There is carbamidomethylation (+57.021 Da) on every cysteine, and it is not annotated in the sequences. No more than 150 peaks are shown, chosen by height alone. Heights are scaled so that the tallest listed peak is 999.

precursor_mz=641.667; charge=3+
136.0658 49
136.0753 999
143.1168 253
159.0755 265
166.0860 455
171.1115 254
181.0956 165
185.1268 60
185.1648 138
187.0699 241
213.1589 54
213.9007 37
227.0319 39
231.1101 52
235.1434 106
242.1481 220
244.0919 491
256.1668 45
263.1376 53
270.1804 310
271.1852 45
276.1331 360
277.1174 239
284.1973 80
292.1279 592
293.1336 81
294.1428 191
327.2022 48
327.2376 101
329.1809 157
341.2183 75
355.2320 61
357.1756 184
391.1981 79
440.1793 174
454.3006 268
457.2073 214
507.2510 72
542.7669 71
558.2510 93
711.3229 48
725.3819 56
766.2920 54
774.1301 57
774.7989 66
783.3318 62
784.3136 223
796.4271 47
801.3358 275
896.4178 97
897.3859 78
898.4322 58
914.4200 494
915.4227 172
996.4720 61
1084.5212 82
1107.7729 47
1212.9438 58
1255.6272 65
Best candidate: DAGINTDNIVALGLVYQF
Assignment confidence: 99%
Molecular formula: C87H135N21O28
Theoretical neutral mass: 1921.9785 Da
Intensity explained: 83%
Backbone bonds with an ion: 9 of 17
Source protein: Outer membrane porin C (ompC, Q8XE41)
Residues whose order the peaks leave open: D1-A2, N5-N8, V10-A11, L12-V15
Marked peaks: 136.0753: imm Y | 292.1279: int(YQ) | 914.4200: b9 | 244.0919: b3 | 166.0860: y1 | 276.1331: y2-H2O | 270.1804: int(GLV) | 801.3358: b8 | 159.0755: a2 | 171.1115: int(GI) | 143.1168: int(GI-CO) | 187.0699: b2 | 277.1174: y2-NH3 | 784.3136: b8-NH3 | 242.1481: int(AGI) | 457.2073: y3 | 294.1428: y2 | 357.1756: b4 | 440.1793: y3-NH3 | 915.4227: b9 isotope | 329.1809: a4 | 185.1648: int(IV-CO) | 235.1434: int(VY-CO) | 896.4178: b9-H2O | 1084.5212: b11 | 293.1336: int(YQ) isotope | 284.1973: int(IVA) | 391.1981: int(VYQ) | 897.3859: b9-NH3 | 341.2183: int(VALG) | 783.3318: b8-H2O | 355.2320: int(ALGL) | 185.1268: int(AL) | 213.1589: int(IV) | 263.1376: int(VY) | 327.2022: int(NIV) | 271.1852: int(GLV) isotope

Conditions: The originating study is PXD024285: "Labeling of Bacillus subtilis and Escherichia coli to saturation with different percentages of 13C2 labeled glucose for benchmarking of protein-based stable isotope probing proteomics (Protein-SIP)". Species in the dataset: Escherichia coli and Bacillus subtilis subsp. subtilis 6051-HGW. Recorded for this sample: strain: K12; material: cells; medium: M9 minimal medium with glucose; treatment: glucose-2-13C labeling; dose: 0% 13C2 glucose (natural abundance). Proteolysis: trypsin. Measured on Q Exactive Plus (HCD).